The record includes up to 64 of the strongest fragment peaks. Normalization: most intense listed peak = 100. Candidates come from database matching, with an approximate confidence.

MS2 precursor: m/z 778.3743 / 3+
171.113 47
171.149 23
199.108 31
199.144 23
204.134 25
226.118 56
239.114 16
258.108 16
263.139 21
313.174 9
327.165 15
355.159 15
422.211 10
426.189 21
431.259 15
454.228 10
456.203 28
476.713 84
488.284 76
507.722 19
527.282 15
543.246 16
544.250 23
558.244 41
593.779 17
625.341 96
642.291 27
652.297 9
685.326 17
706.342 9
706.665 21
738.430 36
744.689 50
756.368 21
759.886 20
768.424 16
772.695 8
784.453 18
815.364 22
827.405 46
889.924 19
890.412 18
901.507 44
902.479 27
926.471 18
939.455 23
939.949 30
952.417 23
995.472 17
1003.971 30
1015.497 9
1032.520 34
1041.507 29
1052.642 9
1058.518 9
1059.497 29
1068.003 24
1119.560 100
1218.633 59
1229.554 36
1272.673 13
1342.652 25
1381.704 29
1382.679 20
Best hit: TPQEVMEHYVSMYIHGNLGK
Posterior probability: 0.99
Elemental formula: C103H157N27O31S2
Calculated mass: 2332.0980 Da
Order not shown by the fragments: M6-E7, M12-Y13, N17-L18, G19-K20
Peak labels:
171.113,a2
199.108,b2
204.134,y2
226.118,int PQ
258.108,int QE
263.139,int YV
313.174,y6^2
327.165,b3
355.159,int PQE
431.259,y4
454.228,int PQEV
456.203,b4
476.713,b8^2
488.284,y5
558.244,b9^2
625.341,y6
642.291,b11-H2O^2
738.430,y7
744.689,y19^3
759.886,y13^2
772.695,prec-NH3^3
815.364,b7
889.924,y15^2
939.455,y16^2
939.949,y16^2 iso1
952.417,b8
995.472,y17-NH3^2
1003.971,y17^2
1015.497,y9-NH3
1032.520,y9
1059.497,y18-NH3^2
1068.003,y18^2
1119.560,y10
1218.633,y11
1381.704,y12

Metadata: Biological source: Homo sapiens. Sample details: strain: LoVo. Proteolytic enzyme: trypsin. The spectra were recorded with HCD fragmentation.